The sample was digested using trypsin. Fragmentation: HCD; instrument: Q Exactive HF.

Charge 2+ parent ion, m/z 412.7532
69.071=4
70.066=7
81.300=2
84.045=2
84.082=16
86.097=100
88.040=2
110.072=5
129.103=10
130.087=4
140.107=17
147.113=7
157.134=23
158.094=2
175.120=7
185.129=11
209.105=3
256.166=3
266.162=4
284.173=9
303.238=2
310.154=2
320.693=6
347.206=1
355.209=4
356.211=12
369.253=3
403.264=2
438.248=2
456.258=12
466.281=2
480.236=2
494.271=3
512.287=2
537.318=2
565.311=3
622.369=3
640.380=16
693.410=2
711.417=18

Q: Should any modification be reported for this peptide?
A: Yes. On the peptide: propionylation on K3.

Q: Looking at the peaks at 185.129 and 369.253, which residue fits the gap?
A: The separation is 184.124, consistent with lysine (K) with propionylation at residue mass 184.121.

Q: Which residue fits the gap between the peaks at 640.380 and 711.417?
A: A difference of 71.037 is observed; it matches alanine (A), residue mass 71.037.

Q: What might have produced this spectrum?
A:
1. IAK(prop)TAHK, 90%

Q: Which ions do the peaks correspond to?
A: imm K-NH3 84.082, imm L/I 86.097, imm H 110.072, y1-H2O 129.103, y1-NH3 130.087, y1 147.113, a2 157.134, b2 185.129, internal AH 209.105, internal AK(prop) 256.166, y2-H2O 266.162, y2 284.173, internal TAH 310.154, y5++ 320.693, y6-H2O++ 347.206, y3 355.209, y6++ 356.211, b3 369.253, y4-H2O 438.248, y4 456.258, internal K(prop)TAH 494.271, y5-H2O 622.369, y5 640.380, y6-H2O 693.410, y6 711.417

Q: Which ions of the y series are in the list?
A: y1, y2, y3, y4, y5 and y6.

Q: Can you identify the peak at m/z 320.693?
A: mz=320.693; ion=y5++; description=the last 5 residues (KTAHK), charge 2+

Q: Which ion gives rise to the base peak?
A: m/z 86.097 is identified as imm L/I, representing the immonium ion of leucine or isoleucine.